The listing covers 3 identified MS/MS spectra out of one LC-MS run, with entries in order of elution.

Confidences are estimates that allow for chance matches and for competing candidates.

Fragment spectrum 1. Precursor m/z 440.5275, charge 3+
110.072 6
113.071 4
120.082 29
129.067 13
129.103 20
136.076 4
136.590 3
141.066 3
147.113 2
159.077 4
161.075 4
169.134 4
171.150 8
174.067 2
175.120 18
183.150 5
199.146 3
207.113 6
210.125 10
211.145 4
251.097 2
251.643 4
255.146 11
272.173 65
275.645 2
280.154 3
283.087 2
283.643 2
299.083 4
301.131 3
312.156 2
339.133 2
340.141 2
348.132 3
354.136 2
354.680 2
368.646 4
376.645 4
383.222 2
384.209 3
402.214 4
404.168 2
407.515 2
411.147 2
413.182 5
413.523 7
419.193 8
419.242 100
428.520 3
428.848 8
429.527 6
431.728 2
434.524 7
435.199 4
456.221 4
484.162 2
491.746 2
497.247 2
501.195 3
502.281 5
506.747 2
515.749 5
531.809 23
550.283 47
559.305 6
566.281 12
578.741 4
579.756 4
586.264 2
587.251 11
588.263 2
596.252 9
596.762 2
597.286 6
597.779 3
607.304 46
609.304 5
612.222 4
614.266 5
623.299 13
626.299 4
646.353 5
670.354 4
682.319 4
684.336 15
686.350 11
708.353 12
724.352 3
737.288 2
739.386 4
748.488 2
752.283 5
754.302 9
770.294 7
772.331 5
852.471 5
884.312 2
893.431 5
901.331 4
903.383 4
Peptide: GAC(cam)HGQ(deam)TGMFPR, very strong, 99%
Bonds covered: 7 of 11 | Protein: Growth factor receptor-bound protein 2 (GRB2, P62993) | Stretches of unproven order: G1-A2, C3-Q6
Peaks accounted for: Imm-H (110.072), Imm-F (120.082), b(2) (129.067), y(2)^2 (136.590), int. TG-18 (141.066), int. TG (159.077), y(1) (175.120), y(3)^2 (210.125), y(2)-17 (255.146), y(2) (272.173), y(4)^2 (275.645), b(7)-18^2 (348.132), y(6)^2 (354.680), b(8)-18^2 (376.645), y(3)-17 (402.214), y(3) (419.242), precursor-18^3 (434.524), int. C(cam)HGQ(deam) (484.162), y(4) (550.283), y(10)-18^2 (587.251), y(10)^2 (596.252), y(5) (607.304), b(6) (612.222), y(6) (708.353), b(8)-18 (752.283), b(8) (770.294), b(9)-17 (884.312), b(9) (901.331)

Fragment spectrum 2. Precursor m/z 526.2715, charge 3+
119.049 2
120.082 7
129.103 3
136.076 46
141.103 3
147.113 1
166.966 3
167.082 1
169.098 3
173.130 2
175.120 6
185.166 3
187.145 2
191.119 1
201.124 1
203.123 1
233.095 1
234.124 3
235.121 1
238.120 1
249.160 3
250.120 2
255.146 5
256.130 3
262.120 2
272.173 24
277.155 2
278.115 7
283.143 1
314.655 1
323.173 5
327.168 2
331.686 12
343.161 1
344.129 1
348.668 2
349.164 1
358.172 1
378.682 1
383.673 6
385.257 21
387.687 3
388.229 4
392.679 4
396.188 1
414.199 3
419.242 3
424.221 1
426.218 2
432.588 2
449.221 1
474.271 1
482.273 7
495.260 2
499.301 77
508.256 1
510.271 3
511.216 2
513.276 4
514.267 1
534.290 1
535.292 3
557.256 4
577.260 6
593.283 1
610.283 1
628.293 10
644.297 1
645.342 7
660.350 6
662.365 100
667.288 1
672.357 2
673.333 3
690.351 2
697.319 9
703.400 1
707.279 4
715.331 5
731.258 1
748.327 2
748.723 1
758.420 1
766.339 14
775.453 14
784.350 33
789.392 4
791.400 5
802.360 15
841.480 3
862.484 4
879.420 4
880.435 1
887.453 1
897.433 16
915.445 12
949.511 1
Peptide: APSASVDSSLYNLPR, very strong, 99%
Bonds covered: 12 of 14 | Protein: GRB2-associated-binding protein 1 (GAB1, Q13480) | Stretches of unproven order: A1-P2, V6-D7
Peaks accounted for: Imm-Y (136.076), a(2) (141.103), b(2) (169.098), int. SL-28 (173.130), y(1) (175.120), int. SL (201.124), b(3)-18 (238.120), int. LY-28 (249.160), int. YN-28 (250.120), y(2)-17 (255.146), b(3) (256.130), y(2) (272.173), int. LY (277.155), int. YN (278.115), y(5)-17^2 (323.173), b(4) (327.168), y(5)^2 (331.686), int. PSAS (343.161), y(3) (385.257), y(6)^2 (388.229), b(5)-18 (396.188), b(5) (414.199), y(4)-17 (482.273), b(6)-18 (495.260), y(4) (499.301), int. PSASVD (557.256), b(7)-18 (610.283), b(7) (628.293), y(5)-17 (645.342), y(5) (662.365), b(8)-18 (697.319), b(8) (715.331), y(6)-17 (758.420), y(6) (775.453), b(9)-18 (784.350), b(9) (802.360), y(7) (862.484), a(10) (887.453), b(10)-18 (897.433), b(10) (915.445), y(8) (949.511)

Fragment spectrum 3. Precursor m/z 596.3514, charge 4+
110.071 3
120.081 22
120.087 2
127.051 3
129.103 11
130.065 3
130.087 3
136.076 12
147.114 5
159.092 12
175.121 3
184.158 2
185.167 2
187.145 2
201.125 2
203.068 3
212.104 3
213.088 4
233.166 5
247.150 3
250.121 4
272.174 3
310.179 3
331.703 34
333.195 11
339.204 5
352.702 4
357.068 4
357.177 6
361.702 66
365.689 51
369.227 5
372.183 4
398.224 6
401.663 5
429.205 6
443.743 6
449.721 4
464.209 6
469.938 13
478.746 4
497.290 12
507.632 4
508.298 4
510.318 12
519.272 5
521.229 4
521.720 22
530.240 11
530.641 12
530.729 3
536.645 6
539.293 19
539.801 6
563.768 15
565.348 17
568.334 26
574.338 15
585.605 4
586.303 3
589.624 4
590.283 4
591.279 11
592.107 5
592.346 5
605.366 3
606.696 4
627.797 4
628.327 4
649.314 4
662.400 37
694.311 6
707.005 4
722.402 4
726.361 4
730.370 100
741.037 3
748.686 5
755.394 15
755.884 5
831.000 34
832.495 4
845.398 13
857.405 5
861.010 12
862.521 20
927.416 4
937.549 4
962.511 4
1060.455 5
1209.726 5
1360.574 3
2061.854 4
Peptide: RKPQPDPLQIPHLSLPPVPPR, very strong, 99%
Bonds covered: 11 of 20 | Protein: E3 ubiquitin-protein ligase CBL-B (CBLB, Q13191) | Stretches of unproven order: R1-Q4, P5-D6, P7-I10, P11-H12, P17-V18
Peaks accounted for: Imm-H (110.071), y(1) (175.121), b(4)-17^2 (247.150), y(2) (272.174), y(6)^2 (331.703), int. PLQ (339.204), b(6)-18^2 (352.702), b(6)^2 (361.702), y(3) (369.227), b(12)^3 (469.938), b(13)^3 (507.632), b(4) (510.318), b(14)^3 (536.645), y(5) (565.348), b(15)^3 (574.338), precursor-17^4 (592.107), y(11)^2 (605.366), b(16)^3 (606.696), y(6) (662.400), b(6) (722.402), y(15)^2 (831.000), b(15)^2 (861.010), y(8) (862.521), y(11) (1209.726)

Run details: The sample derives from Homo sapiens. For digestion, trypsin was used. These are HCD spectra.